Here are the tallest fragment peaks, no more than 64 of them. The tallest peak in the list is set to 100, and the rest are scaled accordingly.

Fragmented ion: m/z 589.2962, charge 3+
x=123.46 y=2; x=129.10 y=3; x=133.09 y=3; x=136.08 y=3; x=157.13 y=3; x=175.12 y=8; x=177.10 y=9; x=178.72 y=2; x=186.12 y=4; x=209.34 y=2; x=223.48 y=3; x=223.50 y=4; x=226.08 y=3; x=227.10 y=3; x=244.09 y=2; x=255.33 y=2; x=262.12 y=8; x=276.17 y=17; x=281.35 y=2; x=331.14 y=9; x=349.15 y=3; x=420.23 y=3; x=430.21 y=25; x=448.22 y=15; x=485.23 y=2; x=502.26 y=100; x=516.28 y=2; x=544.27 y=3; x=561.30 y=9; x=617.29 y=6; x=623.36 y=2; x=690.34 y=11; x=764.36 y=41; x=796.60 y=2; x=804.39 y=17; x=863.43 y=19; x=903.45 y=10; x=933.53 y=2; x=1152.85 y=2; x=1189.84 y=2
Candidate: (+57.02)-FGSVLENVVFDPETR
Confidence: 0.70
Alternatives: anything else (0.30)
Neutral mass: 1764.867 Da
Peak annotations: {"y1": 175.12, "a1": 177.10, "internal-EN-H2O": 226.08, "internal-PE": 227.10, "internal-EN": 244.09, "b2": 262.12, "y2": 276.17, "b3-H2O": 331.14, "b3": 349.15, "a4": 420.23, "b4-H2O": 430.21, "b4": 448.22, "y4-NH3": 485.23, "y4": 502.26, "b5": 561.30, "y5": 617.29, "b6": 690.34, "y6": 764.36, "b7": 804.39, "y7": 863.43, "b8": 903.45}

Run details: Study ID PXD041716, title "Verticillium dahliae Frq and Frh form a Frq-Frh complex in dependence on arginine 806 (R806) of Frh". Taxonomy: Verticillium dahliae JR2. Recorded for this sample: strain: JR2; material: mycelium; medium: simulated xylem medium; time: 2 days; extract: GFP pull-down eluate. enzyme=trypsin. MS instrument: Q Exactive HF. Note that fragments of known charge are reported as if singly charged.